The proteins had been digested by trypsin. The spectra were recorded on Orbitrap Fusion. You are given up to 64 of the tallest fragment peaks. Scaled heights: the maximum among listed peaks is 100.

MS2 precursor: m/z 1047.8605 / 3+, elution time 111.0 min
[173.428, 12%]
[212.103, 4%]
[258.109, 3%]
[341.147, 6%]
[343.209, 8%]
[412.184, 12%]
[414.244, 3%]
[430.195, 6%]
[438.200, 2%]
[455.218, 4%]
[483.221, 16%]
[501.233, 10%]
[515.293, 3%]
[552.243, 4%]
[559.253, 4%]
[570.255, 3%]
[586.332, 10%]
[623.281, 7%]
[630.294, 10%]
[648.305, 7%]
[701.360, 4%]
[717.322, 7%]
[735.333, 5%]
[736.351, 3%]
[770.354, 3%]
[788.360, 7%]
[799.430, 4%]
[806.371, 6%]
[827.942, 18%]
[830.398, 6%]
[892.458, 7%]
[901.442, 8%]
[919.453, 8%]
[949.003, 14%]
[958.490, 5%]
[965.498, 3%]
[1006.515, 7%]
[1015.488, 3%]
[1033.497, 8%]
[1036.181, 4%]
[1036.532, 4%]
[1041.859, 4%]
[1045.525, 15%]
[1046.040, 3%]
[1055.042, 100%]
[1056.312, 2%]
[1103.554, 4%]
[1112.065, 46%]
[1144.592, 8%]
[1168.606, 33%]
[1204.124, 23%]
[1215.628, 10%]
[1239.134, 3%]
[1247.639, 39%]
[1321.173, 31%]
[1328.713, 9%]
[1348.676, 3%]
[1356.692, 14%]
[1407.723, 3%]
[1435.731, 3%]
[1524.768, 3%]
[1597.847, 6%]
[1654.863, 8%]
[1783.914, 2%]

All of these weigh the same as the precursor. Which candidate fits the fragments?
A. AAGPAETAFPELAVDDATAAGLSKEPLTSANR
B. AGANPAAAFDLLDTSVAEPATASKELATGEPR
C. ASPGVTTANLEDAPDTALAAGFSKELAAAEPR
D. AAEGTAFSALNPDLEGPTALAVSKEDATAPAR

D. Counting the matched b and y ions gives 1 for A, 2 for B, 1 for C and 34 for D.

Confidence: 0.99
Matched peaks: 343.21 -> y3, 414.24 -> y4, 515.29 -> y5, 586.33 -> y6, 701.36 -> y7, 830.40 -> y8, 958.49 -> y9, 1045.53 -> y10, 1144.59 -> y11, 1215.63 -> y12, 1328.71 -> y13, 1597.85 -> y16, 799.43 -> y16++, 1654.86 -> y17, 827.94 -> y17++, 1783.91 -> y18, 892.46 -> y18++, 949.00 -> y19++, 1006.52 -> y20++, 1055.04 -> y21++, 1112.07 -> y22++, 1168.61 -> y23++, 1204.12 -> y24++, 1247.64 -> y25++, 1321.17 -> y26++, 1356.69 -> y27++, 1435.73 -> y29++, 430.20 -> b5, 501.23 -> b6, 648.31 -> b7, 735.33 -> b8, 806.37 -> b9, 919.45 -> b10, 1033.50 -> b11, 1046.04 -> y21-H2O++, 1103.55 -> y22-NH3++, 1239.13 -> y25-NH3++, 412.18 -> b5-H2O, 483.22 -> b6-H2O, 630.29 -> b7-H2O, 717.32 -> b8-H2O, 788.36 -> b9-H2O, 901.44 -> b10-H2O, 1015.49 -> b11-H2O, 1041.86 -> parent-H2O+++, 212.10 -> internal NP, 258.11 -> internal AEG